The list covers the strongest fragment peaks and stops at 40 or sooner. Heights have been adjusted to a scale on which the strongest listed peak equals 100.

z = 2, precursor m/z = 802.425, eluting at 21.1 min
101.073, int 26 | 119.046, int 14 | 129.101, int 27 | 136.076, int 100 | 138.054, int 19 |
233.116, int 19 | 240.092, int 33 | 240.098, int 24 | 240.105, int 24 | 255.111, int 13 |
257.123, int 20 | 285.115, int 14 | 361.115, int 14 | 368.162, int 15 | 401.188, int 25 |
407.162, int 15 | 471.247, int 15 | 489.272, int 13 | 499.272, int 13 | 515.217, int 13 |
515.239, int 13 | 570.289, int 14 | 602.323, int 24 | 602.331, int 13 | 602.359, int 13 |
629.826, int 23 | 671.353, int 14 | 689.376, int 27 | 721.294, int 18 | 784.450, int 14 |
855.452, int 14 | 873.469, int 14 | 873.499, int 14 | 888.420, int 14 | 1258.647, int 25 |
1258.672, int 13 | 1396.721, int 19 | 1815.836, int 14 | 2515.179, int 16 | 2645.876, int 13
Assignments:
y2 +VD: 233.116
y5 +QQL: 602.323
b6: 602.331
b7 +S: 689.376
b9 +LA: 873.499
b12 +EQQ: 1258.647
b12^2: 629.826
b5-H2O: 471.247
b7-H2O: 671.353
b8-H2O: 784.450
imm. Q: 101.073
Candidate peptides:
* ATGKMLSLAEQQLVD (0.90)
Calculated monoisotopic mass: 1602.8287 Da | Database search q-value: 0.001 | Order not fixed by the main ion series: A1-L6, L8-A9, V14-D15

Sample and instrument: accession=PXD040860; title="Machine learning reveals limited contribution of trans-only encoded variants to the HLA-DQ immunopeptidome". The specimen is from Homo sapiens. The sample: run type: fraction series; strain: IHW09004; material: HLA-homozygous B lymphoblastoid cells; medium: RPMI with 15% fetal bovine serum and sodium pyruvate; extract: HLA-DQ-bound peptides (SPVL3 antibody affinity eluate); fraction: RP-HPLC fraction 22. There was no protease digestion in this experiment. Instrument used: TripleTOF 5600.